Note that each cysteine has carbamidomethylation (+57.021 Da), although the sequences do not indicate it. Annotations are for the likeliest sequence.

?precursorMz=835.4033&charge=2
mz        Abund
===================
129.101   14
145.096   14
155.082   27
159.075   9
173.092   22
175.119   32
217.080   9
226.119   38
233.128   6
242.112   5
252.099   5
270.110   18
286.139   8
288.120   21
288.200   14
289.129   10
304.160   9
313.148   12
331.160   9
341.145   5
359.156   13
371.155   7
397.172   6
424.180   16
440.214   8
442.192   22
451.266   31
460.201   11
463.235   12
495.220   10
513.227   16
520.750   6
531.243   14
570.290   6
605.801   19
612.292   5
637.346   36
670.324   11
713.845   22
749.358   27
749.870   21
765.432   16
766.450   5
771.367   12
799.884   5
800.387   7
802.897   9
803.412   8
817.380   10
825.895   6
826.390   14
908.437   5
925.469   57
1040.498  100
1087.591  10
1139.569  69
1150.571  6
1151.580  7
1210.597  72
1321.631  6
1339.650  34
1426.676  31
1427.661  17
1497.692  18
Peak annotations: 1040.498 y(7), 1210.597 y(9), 1139.569 y(8), 925.469 y(6), 226.119 b(3)-H2O, 637.346 y(4), 1339.650 y(10), 175.119 y(1), 1426.676 y(11), 451.266 y(3), 749.358 y(12)^2, 155.082 b(2)-H2O, 442.192 b(5)-H2O, 713.845 y(11)^2, 173.092 b(2), 288.120 internal-ASE, 605.801 y(9)^2, 270.110 internal-ASE-H2O, 1497.692 y(12), 513.227 b(6)-H2O, 765.432 y(5), 826.390 precursor-H2O^2, 288.200 y(2), 145.096 a(2), 531.243 b(6), 359.156 internal-ASEA, 313.148 b(4)-H2O, 463.235 internal-WYI, 670.324 y(10)^2, 460.201 b(5), 159.075 internal-AS, 331.160 b(4), 217.080 internal-SE, 286.139 internal-AVD, 800.387 y(13)^2 13C, 1321.631 y(10)-H2O, 570.290 y(8)^2, 520.750 y(7)^2, 799.884 y(13)^2, 908.437 y(6)-NH3, 612.292 b(7)-H2O
Top hit: ATASEAVDCKWYIR
Probability correct: 99%
PTMs: only the fixed ones
Chemical formula: C73H112N20O23S
Mass error: -0.6 ppm
Backbone bonds with an ion: 13 of 13

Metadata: Conditions of this sample: run type: standard. Fragmented using HCD. Source: synthetic peptides.